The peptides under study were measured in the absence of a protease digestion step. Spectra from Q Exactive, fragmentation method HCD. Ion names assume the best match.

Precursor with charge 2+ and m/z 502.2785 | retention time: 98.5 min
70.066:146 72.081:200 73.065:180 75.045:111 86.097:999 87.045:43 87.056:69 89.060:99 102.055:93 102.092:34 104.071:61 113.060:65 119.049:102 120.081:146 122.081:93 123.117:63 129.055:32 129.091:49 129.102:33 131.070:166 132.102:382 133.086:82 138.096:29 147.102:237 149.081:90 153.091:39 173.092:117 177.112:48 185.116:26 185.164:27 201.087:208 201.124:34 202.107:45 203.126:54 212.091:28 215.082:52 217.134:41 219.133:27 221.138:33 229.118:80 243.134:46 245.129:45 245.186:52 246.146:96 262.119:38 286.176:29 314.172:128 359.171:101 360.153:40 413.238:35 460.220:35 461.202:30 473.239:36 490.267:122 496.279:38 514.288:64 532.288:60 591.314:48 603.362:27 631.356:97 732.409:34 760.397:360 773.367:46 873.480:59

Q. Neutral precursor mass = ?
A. 1002.542 Da, obtained as 2 × (m/z − 1.00728).

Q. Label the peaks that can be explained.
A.
* 70.066 = imm(P)
* 72.081 = imm(V)
* 86.097 = imm(L/I)
* 87.056 = imm(N)
* 102.055 = imm(E)
* 120.081 = imm(F)
* 132.102 = y1
* 173.092 = a2
* 201.087 = b2
* 201.124 = int(VT)
* 217.134 = int(PF-CO)
* 229.118 = y2-NH3
* 243.134 = int(EI)
* 245.129 = int(PF)
* 246.146 = y2
* 262.119 = int(FN)
* 286.176 = a3
* 314.172 = b3
* 359.171 = int(PFN)
* 413.238 = b4
* 460.220 = int(TPFN)
* 473.239 = y4-NH3
* 490.267 = y4
* 496.279 = b5-H2O
* 514.288 = b5
* 591.314 = y5

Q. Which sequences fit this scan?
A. AEIVTPFNI
Confidence: 0.99

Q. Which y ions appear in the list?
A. y1, y2, y4 and y5.